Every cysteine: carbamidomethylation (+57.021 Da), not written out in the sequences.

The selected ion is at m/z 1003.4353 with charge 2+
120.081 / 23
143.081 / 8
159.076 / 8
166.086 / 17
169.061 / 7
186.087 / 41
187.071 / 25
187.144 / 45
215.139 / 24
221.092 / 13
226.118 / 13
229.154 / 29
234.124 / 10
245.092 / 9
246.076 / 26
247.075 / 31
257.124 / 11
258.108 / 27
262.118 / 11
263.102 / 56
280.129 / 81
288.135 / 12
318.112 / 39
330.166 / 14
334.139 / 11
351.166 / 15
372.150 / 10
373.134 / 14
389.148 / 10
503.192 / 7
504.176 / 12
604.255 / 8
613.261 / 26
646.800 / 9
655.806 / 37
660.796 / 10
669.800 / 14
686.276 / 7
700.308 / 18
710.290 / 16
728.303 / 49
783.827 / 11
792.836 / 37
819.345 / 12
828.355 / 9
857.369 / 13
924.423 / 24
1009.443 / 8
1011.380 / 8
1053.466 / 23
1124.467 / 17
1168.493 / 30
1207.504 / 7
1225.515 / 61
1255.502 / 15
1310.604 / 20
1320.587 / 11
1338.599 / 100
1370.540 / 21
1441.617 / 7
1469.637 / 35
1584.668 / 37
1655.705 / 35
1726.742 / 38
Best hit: TLDCTHPVEDGIMDAANF
Certainty: confident
Competing matches: none
Mods: only the fixed ones; Theoretical neutral mass: 2004.8557 Da; Share of listed intensity explained: 79%; Cleavages seen: 13 of 17; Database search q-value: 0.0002; Protein: Large ribosomal subunit protein eL22 (RPL22, P35268); Taxon: Homo sapiens; Measured neutral mass: 2004.856 Da; Order not shown by the fragments: T1-L2, C4-H6, P7-V8
Explained peaks: {"y1 +F": 166.086, "y2 +N": 280.129, "y3 +A": 351.166, "b2 +TL": 215.139, "b3 +D": 330.166, "b6 +CTH": 728.303, "b8 +PV": 924.423, "b9 +E": 1053.466, "b10 +D": 1168.493, "b11 +G": 1225.515, "b11++": 613.261, "b12 +I": 1338.599, "b12++": 669.800, "b13 +M": 1469.637, "b14 +D": 1584.668, "b14++": 792.836, "b15 +A": 1655.705, "b15++": 828.355, "b16 +A": 1726.742, "y2-H2O": 262.118, "y2-NH3": 263.102, "y3-NH3": 334.139, "b6-H2O": 710.290, "b11-H2O": 1207.504, "b11-H2O++": 604.255, "b12-H2O": 1320.587, "b12-H2O++": 660.796, "b14-H2O++": 783.827, "b15-H2O++": 819.345, "a2": 187.144, "a6": 700.308, "a12": 1310.604, "int. AA": 143.081, "int. DA-CO": 159.076, "int. AN": 186.087, "int. DA": 187.071, "int. MD": 247.075, "int. AAN": 257.124, "int. DAA": 258.108, "int. MDA": 318.112, "int. DAAN": 372.150, "int. LDC": 389.148, "imm(F)": 120.081}

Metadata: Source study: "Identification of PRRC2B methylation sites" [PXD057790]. The specimen is from Homo sapiens. Enzyme: chymotrypsin. Fragmentation by HCD; spectra measured on Q Exactive.